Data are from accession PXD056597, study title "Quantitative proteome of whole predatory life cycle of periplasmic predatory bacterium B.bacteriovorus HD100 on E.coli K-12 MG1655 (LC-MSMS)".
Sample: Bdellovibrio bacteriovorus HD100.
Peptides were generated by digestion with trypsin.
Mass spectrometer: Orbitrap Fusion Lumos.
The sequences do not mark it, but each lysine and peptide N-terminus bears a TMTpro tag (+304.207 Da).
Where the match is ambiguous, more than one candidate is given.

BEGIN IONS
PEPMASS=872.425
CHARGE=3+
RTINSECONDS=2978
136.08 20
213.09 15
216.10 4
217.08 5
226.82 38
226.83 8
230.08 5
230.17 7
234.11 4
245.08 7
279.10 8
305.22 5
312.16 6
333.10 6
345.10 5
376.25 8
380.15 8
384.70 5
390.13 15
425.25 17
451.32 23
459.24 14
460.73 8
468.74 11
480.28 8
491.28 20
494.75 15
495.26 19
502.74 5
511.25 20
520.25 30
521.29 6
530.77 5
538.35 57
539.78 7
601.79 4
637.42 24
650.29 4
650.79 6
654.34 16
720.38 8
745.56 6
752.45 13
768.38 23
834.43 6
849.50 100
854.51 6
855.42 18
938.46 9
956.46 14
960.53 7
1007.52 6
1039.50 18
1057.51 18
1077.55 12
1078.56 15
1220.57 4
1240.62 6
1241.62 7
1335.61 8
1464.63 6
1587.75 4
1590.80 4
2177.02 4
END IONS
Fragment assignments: 451.32 is y1 +K, 538.35 is y2 +S, 637.42 is y3 +V, 752.45 is y4 +D, 849.50 is y5 +P, 425.25 is y5²⁺, 376.25 is b1 +A, 491.28 is b2 +D, 654.34 is b3 +Y, 768.38 is b4 +N, 855.42 is b5 +S, 956.46 is b6 +T, 1057.51 is b7 +T, 1220.57 is b8 +Y, 1335.61 is b9 +D, 960.53 is y6-NH3, 480.28 is y6-H2O²⁺, 938.46 is b6-H2O, 1039.50 is b7-H2O, 213.09 is internal-PD, 216.10 is internal-SQ, 217.08 is internal-ES, 245.08 is internal-DE, 279.10 is internal-DY, 312.16 is internal-PDV, 380.15 is internal-TYD, 136.08 is Imm-Y, 305.22 is intact tag
Call: ADYNSTTYDESSQPDVSK
Conf.: 99%
Mods: only the fixed ones
Molecular formula: C99[13C]14H173N23[15N]4O43
Share of listed intensity explained: 59%
Bond coverage: 14 of 17
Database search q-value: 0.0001
Protein: Porin (Bd0459, Q6MQK7)
Location: 29-46
Protein's organism: Bdellovibrio bacteriovorus